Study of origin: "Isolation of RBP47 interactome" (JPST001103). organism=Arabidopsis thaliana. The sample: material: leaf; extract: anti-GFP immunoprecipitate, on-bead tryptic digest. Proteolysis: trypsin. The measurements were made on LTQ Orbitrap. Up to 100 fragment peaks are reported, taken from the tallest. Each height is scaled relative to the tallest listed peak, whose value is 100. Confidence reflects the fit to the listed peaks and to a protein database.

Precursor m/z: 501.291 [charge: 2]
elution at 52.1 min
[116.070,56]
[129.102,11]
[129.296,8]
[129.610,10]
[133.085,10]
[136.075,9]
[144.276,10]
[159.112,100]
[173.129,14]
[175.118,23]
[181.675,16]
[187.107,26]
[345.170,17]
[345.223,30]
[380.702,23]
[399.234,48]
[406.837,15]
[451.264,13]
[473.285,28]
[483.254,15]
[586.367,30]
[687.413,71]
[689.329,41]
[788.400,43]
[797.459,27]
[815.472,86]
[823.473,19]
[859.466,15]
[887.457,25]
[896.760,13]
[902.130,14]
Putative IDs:
1. SVQTLQGLR (0.99)
Modifications: none; Chemical formula: C42H76N14O14; Backbone bonds with an ion: 6 of 8; Order not fixed by the main ion series: S1-V2, G7-L8
Assignments: 159.112 a2, 175.118 y1, 187.107 b2, 345.223 y3, 399.234 y7-H2O++, 473.285 y4, 586.367 y5, 687.413 y6, 797.459 y7-H2O, 815.472 y7